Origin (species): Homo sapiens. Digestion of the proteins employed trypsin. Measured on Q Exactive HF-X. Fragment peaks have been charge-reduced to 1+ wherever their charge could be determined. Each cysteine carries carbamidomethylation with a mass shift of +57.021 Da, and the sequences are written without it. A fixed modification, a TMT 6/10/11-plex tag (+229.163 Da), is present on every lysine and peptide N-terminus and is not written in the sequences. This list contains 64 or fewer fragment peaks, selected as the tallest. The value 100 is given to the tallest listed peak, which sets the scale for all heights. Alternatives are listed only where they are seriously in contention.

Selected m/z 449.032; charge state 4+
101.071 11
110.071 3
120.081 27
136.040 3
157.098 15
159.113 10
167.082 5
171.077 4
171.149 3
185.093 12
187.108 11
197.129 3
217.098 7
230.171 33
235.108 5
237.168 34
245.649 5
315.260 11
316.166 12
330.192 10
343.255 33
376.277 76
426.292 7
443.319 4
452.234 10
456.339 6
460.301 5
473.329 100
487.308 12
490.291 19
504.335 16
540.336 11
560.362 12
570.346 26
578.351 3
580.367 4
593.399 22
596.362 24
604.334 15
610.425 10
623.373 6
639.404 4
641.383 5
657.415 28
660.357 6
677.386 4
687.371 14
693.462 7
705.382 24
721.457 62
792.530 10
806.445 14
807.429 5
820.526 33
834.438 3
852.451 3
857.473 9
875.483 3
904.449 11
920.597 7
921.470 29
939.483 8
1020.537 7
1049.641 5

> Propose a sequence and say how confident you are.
{"LLHQVVEQLQK": "very strong"}

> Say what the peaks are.
101.071: Q immonium | 110.071: H immonium | 230.171: whole tag | 315.260: a1 | 343.255: b1 | 376.277: y1 | 456.339: b2 | 460.301: b6^2 | 487.308: y2-NH3 | 504.335: y2 | 593.399: b3 | 693.462: a4 | 721.457: b4 | 792.530: a5 | 820.526: b5